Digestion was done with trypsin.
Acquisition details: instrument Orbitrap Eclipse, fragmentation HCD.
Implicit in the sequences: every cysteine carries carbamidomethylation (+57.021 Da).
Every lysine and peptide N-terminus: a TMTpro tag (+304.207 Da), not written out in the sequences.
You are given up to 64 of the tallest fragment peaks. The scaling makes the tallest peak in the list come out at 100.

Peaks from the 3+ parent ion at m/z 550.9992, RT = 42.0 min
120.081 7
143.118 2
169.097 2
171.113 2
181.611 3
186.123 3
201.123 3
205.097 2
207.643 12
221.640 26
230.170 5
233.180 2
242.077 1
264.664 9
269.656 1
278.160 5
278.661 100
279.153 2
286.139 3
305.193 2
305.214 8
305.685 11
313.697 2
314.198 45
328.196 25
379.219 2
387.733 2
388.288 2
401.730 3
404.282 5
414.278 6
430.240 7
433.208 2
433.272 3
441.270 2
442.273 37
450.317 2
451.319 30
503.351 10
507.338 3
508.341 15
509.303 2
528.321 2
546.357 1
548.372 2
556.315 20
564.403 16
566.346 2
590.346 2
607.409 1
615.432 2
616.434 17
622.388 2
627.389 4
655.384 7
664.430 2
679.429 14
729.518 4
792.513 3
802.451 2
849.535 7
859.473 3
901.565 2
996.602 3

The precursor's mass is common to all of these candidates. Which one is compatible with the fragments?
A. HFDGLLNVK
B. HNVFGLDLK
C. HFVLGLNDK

Option: B; peptide: HNVFGLDLK. Match counts for b and y ions: 4 for A, 16 for B and 4 for C.

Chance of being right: 0.99
Marked peaks: 278.661 -> b2++, 442.273 -> b1, 451.319 -> y1, 221.640 -> b1++, 328.196 -> b3++, 556.315 -> b2, 564.403 -> y2, 679.429 -> y3, 305.214 -> tag ion, 849.535 -> y5, 120.081 -> F immonium, 430.240 -> b5++, 655.384 -> b3, 414.278 -> a1, 627.389 -> a3, 996.602 -> y6, 401.730 -> b4++, 792.513 -> y4, 286.139 -> internal GLD, 859.473 -> b5, 528.321 -> a2, 433.208 -> internal FGLD, 205.097 -> internal FG, 171.113 -> internal GL, 143.118 -> internal GL-CO, 802.451 -> b4, 269.656 -> b2-H2O++